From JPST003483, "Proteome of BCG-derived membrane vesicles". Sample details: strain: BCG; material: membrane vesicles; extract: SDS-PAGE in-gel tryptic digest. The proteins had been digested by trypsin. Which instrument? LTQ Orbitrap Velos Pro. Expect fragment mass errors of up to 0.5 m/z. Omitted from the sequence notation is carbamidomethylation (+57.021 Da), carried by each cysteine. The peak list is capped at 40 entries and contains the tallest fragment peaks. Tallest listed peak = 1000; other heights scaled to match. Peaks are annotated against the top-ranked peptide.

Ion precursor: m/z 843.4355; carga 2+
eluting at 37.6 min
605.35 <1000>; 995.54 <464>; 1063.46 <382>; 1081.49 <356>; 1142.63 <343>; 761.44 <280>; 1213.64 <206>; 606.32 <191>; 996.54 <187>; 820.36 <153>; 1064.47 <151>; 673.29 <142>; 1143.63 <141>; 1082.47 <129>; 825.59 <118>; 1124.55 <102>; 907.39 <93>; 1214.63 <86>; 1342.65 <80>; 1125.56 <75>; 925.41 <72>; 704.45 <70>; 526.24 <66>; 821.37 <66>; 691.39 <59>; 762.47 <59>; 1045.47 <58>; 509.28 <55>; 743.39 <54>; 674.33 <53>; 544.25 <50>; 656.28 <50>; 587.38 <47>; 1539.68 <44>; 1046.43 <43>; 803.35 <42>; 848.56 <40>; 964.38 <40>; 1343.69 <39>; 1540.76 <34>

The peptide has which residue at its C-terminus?
Lysine (K)

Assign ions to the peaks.
605.35 (y5) | 704.45 (y6) | 761.44 (y7) | 848.56 (y8) | 995.54 (y9) | 1142.63 (y10) | 1213.64 (y11) | 1342.65 (y12) | 544.25 (b6) | 691.39 (b7) | 925.41 (b9) | 1081.49 (b11) | 1539.68 (b15) | 587.38 (y5-H2O) | 743.39 (y7-H2O) | 1124.55 (y10-H2O) | 526.24 (b6-H2O) | 673.29 (b7-H2O) | 820.36 (b8-H2O) | 907.39 (b9-H2O) | 964.38 (b10-H2O) | 1063.46 (b11-H2O) | 606.32 (y5 iso1) | 762.47 (y7 iso1) | 996.54 (y9 iso1) | 1082.47 (b11 iso1) | 1143.63 (y10 iso1) | 1214.63 (y11 iso1) | 1343.69 (y12 iso1) | 1540.76 (b15 iso1)

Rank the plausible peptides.
GTGQEAFFSGVPTFIK
Match probability: 99%
Not ruled out: nothing close